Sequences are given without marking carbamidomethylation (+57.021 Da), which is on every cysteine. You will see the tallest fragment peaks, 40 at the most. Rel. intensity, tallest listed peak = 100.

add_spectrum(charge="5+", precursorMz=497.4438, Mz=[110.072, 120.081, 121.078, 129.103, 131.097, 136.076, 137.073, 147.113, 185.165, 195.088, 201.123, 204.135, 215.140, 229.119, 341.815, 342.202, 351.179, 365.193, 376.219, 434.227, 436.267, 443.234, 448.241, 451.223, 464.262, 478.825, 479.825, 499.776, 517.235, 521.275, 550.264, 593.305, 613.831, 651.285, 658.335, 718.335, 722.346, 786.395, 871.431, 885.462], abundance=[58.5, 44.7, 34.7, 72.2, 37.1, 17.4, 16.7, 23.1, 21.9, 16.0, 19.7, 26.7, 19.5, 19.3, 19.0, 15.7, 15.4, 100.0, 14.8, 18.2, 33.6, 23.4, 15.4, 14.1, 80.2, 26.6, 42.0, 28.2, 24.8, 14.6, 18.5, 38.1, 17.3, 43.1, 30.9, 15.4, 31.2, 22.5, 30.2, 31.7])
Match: HGLGVEEIVNHVM[+15.9949]HSWEHATGK
Probability: 0.98
Chemical formula: C108H163N33O33S; Explained intensity: 49%; From protein: Urease accessory protein G (UREG, O64700); Position in protein: 251-272; Residues the ladder does not order: H1-G2, L3-G4, H11-H18, A19-T20
Fragment ions: b4+ (365.193); b5+ (464.262); y1-H2O+ (129.103); H immonium (110.072); b6+ (593.305); a5+ (436.267); b7+ (722.346); y2+ (204.135); y13+++ (517.235); y1+ (147.113); y14+++ (550.264); b2+ (195.088); internal EIV (342.202); y12++ (718.335); internal VNH (351.179); y4+ (376.219)

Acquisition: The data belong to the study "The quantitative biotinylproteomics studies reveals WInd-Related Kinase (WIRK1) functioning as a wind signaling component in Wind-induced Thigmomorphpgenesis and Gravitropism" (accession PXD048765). The sample was prepared from Arabidopsis thaliana. Experimental condition: material: aerial parts; treatment: wind 4 m/s for 5 min; genotype: MKK1-TurboID transgenic. Instrument: Orbitrap Fusion Lumos.